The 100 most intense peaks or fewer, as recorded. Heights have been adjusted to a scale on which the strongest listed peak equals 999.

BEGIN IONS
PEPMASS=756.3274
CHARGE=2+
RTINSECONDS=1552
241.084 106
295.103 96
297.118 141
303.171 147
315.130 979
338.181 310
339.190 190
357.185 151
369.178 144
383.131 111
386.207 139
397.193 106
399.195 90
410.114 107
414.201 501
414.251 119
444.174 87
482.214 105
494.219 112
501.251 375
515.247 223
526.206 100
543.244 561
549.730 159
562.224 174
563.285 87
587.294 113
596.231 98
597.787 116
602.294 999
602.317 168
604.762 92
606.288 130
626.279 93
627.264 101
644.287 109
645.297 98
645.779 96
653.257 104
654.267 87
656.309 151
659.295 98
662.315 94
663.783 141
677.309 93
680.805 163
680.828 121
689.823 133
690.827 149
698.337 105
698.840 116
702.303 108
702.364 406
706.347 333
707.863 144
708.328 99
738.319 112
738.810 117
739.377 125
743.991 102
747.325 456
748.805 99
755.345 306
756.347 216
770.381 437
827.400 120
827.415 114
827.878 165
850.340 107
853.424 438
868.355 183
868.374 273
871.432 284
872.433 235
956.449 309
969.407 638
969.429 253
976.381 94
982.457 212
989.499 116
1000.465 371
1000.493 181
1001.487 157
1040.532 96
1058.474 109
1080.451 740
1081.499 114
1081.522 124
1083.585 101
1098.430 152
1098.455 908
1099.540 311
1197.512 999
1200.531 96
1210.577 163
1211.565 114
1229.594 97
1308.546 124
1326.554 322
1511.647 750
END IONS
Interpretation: GQEVETS[Phospho]VTYYR - 99%
Mods: phosphorylation on S7 | Molecular formula: C62H95N16O26P | Precursor mass error: +4.1 ppm | Explained intensity: 53% | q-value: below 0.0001 | Neutral mass: 1510.640 Da | Order not shown by the fragments: G1-Q2, S7-V8, Y11-R12
Identified fragments: b3-H2O (297.118) | b3 (315.130) | y2 (338.181) | b4 (414.201) | y3 (501.251) | a5 (515.247) | b5-NH3 (526.206) | b5 (543.244) | y8++ (549.730) | y4 (602.294) | b6-H2O (626.279) | b6-NH3 (627.264) | b6 (644.287) | y10++ (663.783) | precursor-H2O++ (747.325) | y6-H3PO4 (770.381) | y6-H2O (850.340) | y6 (868.355) | y7-H3PO4 (871.432) | y7-H3PO4 isotope (872.433) | y7 (969.407) | y8-H3PO4 (1000.465) | y8-H2O (1080.451) | y8 (1098.455) | y9-H3PO4 (1099.540) | y9 (1197.512) | y10-H2O (1308.546) | y10 (1326.554) | precursor (1511.647)

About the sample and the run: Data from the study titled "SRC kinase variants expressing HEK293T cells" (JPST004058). This sample is of Homo sapiens origin. Lysate digested with EasyPep Mini kit; phosphopeptides enriched with High-Select TiO2 kit; LC-MS/MS. Sample details: strain: HEK293T; material: cell lysate; extract: TiO2 phosphopeptide enrichment; genotype: GFP only (control). The proteins had been digested by trypsin.